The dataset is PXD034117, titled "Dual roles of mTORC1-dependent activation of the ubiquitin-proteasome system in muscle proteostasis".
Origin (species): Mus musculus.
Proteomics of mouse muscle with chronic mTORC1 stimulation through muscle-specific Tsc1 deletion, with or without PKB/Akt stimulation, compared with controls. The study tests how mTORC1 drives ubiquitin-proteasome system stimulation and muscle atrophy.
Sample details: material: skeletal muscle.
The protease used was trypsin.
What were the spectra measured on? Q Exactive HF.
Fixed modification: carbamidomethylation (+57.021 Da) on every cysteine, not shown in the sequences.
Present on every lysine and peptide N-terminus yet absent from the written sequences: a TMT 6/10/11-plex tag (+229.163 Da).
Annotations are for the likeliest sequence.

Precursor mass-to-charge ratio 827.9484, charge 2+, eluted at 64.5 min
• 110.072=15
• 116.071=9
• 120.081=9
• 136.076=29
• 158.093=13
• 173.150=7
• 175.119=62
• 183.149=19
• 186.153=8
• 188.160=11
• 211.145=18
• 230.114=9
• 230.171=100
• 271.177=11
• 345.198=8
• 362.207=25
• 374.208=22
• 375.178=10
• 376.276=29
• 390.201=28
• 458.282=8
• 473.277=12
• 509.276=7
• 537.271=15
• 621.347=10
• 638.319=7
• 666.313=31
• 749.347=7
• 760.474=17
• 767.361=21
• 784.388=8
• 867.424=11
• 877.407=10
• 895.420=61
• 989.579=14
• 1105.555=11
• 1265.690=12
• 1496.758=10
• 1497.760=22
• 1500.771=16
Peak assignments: tag ion (230.171); y1 (175.119); b5 (895.420); b3 (666.313); immonium Y (136.076); b1 (390.201); a1 (362.207); int. PLY (374.208); b4 (767.361); int. PL-CO (183.149); int. PL (211.145); y6 (760.474); b2 (537.271); y8 (989.579); y1-NH3 (158.093); int. PLYV (473.277); y10 (1265.690); a5 (867.424); b7 (1105.555); y2-NH3 (271.177); b5-H2O (877.407); immonium F (120.081); int. TQ (230.114); a3 (638.319); a2 (509.276); b4-H2O (749.347)
Assignment: CFETQPLYVIR
Posterior probability: 0.99
Chemical formula: C73[13C]4H120N17[15N]O20S; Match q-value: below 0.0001; Neutral mass: 1653.882 Da; Residues the ladder does not order: P6-L7, Y8-I10